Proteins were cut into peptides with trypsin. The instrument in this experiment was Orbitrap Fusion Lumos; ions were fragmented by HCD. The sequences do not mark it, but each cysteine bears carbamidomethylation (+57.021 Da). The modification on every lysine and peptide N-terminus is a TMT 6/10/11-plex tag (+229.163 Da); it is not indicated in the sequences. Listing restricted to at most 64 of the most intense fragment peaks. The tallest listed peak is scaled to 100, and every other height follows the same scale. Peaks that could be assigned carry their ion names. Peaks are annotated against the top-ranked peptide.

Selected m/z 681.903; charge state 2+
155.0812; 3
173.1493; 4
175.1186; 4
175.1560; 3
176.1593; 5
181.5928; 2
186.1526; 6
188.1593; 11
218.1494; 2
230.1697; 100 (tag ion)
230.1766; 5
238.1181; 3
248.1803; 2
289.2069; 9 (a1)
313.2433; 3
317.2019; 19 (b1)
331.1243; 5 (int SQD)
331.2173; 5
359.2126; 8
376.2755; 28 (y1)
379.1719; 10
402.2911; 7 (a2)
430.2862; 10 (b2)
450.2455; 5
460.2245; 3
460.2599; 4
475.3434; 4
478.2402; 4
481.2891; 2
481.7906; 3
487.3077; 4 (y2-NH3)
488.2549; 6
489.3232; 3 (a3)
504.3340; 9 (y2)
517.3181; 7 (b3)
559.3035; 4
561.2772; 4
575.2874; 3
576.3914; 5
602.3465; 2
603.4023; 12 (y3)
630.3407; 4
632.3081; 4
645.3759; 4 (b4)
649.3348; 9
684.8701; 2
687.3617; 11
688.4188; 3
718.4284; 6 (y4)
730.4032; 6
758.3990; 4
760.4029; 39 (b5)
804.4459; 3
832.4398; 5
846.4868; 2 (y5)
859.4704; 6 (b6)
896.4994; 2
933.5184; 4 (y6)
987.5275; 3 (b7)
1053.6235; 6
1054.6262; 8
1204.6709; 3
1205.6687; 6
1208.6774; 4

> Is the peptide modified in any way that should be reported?
The answer is no.

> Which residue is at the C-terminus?
That is lysine (K).

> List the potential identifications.
SLSQDVQK 0.99

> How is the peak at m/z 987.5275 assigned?
m/z: 987.5275 | Ion: b7 | Description: the first 7 residues (SLSQDVQ), charge 1+

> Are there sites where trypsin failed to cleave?
Zero missed sites.

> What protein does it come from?
Apolipoprotein B (APOB, A0A8D1DBA1), residues 4284 to 4291; the same sequence is also encoded elsewhere (other genes: 3).

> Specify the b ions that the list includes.
b1, b2, b3, b4, b5, b6 and b7.